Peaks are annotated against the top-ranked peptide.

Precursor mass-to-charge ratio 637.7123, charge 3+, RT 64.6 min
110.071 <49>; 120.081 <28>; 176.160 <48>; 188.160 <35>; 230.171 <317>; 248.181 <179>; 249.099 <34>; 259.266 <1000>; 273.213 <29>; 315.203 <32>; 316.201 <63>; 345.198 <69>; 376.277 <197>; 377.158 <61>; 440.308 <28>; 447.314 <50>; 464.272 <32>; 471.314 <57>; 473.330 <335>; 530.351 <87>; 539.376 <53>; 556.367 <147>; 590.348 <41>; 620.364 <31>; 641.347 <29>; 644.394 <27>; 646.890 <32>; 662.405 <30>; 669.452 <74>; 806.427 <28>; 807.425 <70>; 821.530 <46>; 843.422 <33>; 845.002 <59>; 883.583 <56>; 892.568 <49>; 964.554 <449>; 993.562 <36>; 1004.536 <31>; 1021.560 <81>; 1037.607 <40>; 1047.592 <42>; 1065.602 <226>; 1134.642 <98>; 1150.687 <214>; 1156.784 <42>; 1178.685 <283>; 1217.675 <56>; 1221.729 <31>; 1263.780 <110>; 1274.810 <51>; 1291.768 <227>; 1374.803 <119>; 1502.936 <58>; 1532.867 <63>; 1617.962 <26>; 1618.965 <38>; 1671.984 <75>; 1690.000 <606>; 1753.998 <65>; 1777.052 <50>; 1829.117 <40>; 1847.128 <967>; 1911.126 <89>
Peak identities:
imm(F): 120.081
whole tag: 230.171
b1: 345.198
y1: 376.277
a2: 464.272
y2: 473.330
y3-CH4SO: 556.367
y3: 620.364
y4-CH4SO: 669.452
a3: 821.530
y6-CH4SO: 883.583
b4: 964.554
a5: 1037.607
b5-H2O: 1047.592
b5: 1065.602
a6: 1150.687
b6: 1178.685
a7: 1263.780
b7: 1291.768
b8-CH4SO: 1374.803
y9-CH4SO: 1502.936
prec: 1911.126
Ranked matches:
  [TMT6plex]-DFK[TMT6plex]DTLLM[Oxidation]PK[TMT6plex] | 99%
Mods: a TMT 6/10/11-plex tag on the N-terminus, a TMT 6/10/11-plex tag on K3, oxidation on M8 and a TMT 6/10/11-plex tag on K10 | Molecular formula: C79[13C]12H150N15[15N]3O23S | Mass error: -0.3 ppm | Intensity explained: 41% | Backbone bonds with an ion: 7 of 9 | Source protein: Isoleucine--tRNA ligase (ileS, Q45477) | Residues: 2-11

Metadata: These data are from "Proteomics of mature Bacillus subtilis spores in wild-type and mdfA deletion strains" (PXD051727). The sample comes from Bacillus subtilis PY79. Experimental condition: strain: PY79; material: mature spores; extract: high pH reversed-phase peptide fraction; fraction: 6. Peptides were produced with trypsin as the protease. Instrument: Orbitrap Fusion.